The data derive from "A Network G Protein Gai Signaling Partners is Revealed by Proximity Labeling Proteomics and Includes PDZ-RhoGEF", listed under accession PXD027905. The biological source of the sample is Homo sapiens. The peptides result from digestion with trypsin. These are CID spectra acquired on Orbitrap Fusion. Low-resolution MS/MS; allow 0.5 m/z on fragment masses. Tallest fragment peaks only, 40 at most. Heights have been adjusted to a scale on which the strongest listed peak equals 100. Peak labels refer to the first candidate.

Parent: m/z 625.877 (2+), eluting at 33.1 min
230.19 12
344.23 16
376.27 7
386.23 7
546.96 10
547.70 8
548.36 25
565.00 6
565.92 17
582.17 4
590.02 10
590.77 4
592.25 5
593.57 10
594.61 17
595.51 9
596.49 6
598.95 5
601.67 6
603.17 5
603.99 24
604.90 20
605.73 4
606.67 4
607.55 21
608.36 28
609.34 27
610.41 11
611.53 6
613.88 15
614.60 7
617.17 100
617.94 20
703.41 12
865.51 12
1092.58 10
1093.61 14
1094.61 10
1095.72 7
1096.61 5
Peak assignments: 376.27 y1, 548.36 y3, 865.51 y6, 386.23 b1, 703.41 b4, 617.17 precursor-H2O²⁺
Assignment: [+229.1629]-RTSEATK[+229.1629]
Reliability: 0.70
Observed mass: 1249.739 Da